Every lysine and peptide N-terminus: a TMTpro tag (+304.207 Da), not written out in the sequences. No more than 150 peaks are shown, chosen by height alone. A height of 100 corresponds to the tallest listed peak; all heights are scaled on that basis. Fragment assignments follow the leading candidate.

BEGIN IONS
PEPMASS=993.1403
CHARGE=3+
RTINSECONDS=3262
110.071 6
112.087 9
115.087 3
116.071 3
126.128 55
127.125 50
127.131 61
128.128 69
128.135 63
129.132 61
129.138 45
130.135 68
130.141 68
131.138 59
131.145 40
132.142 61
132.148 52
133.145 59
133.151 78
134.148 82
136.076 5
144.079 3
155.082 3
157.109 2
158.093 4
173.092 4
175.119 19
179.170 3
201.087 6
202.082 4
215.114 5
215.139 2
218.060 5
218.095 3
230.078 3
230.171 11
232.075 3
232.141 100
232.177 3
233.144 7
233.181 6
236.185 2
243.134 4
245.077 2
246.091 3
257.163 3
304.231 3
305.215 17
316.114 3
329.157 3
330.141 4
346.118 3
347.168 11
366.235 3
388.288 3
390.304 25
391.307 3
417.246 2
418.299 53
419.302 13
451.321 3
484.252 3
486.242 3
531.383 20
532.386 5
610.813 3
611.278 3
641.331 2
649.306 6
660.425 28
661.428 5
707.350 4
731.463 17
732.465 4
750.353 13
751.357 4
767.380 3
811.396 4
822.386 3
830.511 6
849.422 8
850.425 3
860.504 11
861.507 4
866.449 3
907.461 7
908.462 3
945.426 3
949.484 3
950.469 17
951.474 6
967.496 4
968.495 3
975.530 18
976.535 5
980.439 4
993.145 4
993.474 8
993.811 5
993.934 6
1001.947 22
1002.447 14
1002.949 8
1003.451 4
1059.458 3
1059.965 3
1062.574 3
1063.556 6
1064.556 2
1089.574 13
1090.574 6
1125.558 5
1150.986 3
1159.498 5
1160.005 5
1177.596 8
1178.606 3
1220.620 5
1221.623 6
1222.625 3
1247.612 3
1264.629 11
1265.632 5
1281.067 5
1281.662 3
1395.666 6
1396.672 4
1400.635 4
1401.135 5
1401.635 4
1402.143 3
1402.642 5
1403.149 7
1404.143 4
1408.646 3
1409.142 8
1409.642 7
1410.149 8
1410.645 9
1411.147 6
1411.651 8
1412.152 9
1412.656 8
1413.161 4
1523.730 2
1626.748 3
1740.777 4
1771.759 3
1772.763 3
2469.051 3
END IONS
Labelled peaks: 175.119 = y1, 232.141 = y2, 347.168 = y3, 767.380 = y6, 866.449 = y7, 967.496 = y8, 484.252 = y8^2, 1281.662 = y11, 641.331 = y11^2, 822.386 = y14^2, 1001.947 = y17^2, 1059.458 = y18^2, 1159.498 = y20^2, 418.299 = b1, 531.383 = b2, 660.425 = b3, 731.463 = b4, 860.504 = b5, 975.530 = b6, 1089.574 = b7, 1220.620 = b8, 157.109 = y1-H2O, 158.093 = y1-NH3, 215.114 = y2-NH3, 329.157 = y3-H2O, 330.141 = y3-NH3, 486.242 = y4-NH3, 243.134 = y4-H2O^2, 649.306 = y5-NH3, 750.353 = y6-NH3, 849.422 = y7-NH3, 949.484 = y8-H2O, 950.469 = y8-NH3, 1062.574 = y9-H2O, 1063.556 = y9-NH3, 1177.596 = y10-NH3, 1264.629 = y11-NH3, 1395.666 = y12-NH3, 1523.730 = y13-NH3, 1626.748 = y14-NH3, 1740.777 = y15-NH3, 1150.986 = y20-NH3^2, 390.304 = a1, 993.145 = precursor^3, 173.092 = internal EA-CO, 201.087 = internal EA, 202.082 = internal SN, 215.139 = internal IT, 218.060 = internal NC, 218.095 = internal NM-CO, 230.078 = internal DN, 232.075 = internal CQ, 245.077 = internal ED, 246.091 = internal NM, 316.114 = internal AED, 346.118 = internal NCQ, 112.087 = imm(R-NH3), 136.076 = imm(Y), 305.215 = intact tag, 126.128 = tag reporter, 127.125 = tag reporter, 127.131 = tag reporter, 128.128 = tag reporter, 128.135 = tag reporter, 129.132 = tag reporter, 129.138 = tag reporter, 130.135 = tag reporter, 130.141 = tag reporter, 131.138 = tag reporter, 131.145 = tag reporter, 132.142 = tag reporter, 132.148 = tag reporter, 133.145 = tag reporter, 133.151 = tag reporter, 134.148 = tag reporter, 233.144 = y2 iso1, 391.307 = a1 iso1, 419.302 = b1 iso1, 532.386 = b2 iso1, 661.428 = b3 iso1, 732.465 = b4 iso1, 751.357 = y6-NH3 iso1, 850.425 = y7-NH3 iso1, 861.507 = b5 iso1, 951.474 = y8-NH3 iso1, 968.495 = y8 iso1, 976.535 = b6 iso1, 993.474 = precursor^3 iso1, 993.811 = precursor^3 iso2, 1002.447 = y17^2 iso1, 1002.949 = y17^2 iso2, 1003.451 = y17^2 iso3, 1059.965 = y18^2 iso1, 1064.556 = y9-NH3 iso1, 1090.574 = b7 iso1, 1160.005 = y20^2 iso1, 1178.606 = y10-NH3 iso1, 1221.623 = b8 iso1, 1222.625 = b8 iso2, 1265.632 = y11-NH3 iso1, 1396.672 = y12-NH3 iso1
Interpretation: LIEAEDNMNCQMSNITVTYRDGR (confidence 0.99)
Elemental formula: C116[13C]7H202N34[15N]2O43S3; Theoretical neutral mass: 2976.4064 Da; Error: -2.5 ppm; Share of listed intensity explained: 88%; Bonds covered: 16 of 22; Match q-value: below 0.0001; Precursor neutral mass: 2976.399 Da

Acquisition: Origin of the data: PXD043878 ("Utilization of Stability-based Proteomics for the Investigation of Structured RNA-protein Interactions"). The sample analysed here came from Homo sapiens. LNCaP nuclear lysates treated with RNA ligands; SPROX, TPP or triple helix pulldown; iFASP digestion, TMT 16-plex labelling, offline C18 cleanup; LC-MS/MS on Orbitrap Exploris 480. Sample conditions: strain: LNCaP; material: nuclear lysate. Protein cleavage by trypsin. Instrument = Orbitrap Exploris 480; fragmentation = HCD.